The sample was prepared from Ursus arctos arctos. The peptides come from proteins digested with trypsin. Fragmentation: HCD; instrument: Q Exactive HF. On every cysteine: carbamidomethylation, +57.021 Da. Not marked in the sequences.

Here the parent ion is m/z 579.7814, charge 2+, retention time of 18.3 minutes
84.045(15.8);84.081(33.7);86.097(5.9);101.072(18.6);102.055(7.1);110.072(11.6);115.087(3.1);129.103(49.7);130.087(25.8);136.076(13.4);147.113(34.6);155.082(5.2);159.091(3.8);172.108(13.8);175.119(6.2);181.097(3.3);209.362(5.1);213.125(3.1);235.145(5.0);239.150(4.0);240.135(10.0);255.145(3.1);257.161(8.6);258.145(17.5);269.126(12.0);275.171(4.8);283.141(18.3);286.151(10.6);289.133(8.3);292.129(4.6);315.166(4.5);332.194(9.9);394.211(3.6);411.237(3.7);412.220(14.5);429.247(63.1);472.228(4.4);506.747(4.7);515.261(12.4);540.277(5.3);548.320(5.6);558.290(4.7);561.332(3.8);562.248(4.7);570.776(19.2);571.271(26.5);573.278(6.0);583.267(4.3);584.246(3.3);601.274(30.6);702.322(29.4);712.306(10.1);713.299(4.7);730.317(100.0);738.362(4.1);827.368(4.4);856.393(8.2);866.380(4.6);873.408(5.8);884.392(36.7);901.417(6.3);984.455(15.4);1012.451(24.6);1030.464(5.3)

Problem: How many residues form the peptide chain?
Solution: Residues: 9.

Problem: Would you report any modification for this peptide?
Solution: No, nothing to report.

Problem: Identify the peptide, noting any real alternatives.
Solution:
1. ERWEEPGQK	0.99

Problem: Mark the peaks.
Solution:
84.045: E-H2O immonium
84.081: K-NH3 immonium
101.072: Q immonium
102.055: a1
129.103: y1-H2O
130.087: y1-NH3
147.113: y1
155.082: internal PG
159.091: W immonium
257.161: y2-H2O
258.145: y2-NH3
269.126: b2-NH3
275.171: y2
283.141: internal PGQ
286.151: b2
315.166: y3-NH3
332.194: y3
411.237: y4-H2O
412.220: y4-NH3
429.247: y4
472.228: b3
506.747: y8-NH3++
515.261: y8++
540.277: y5-H2O
558.290: y5
570.776: precursor-H2O++
571.271: precursor-NH3++
573.278: a4
583.267: b4-H2O
584.246: b4-NH3
601.274: b4
702.322: a5
712.306: b5-H2O
730.317: b5
827.368: b6
856.393: y7-NH3
866.380: b7-H2O
873.408: y7
884.392: b7
984.455: a8
1012.451: b8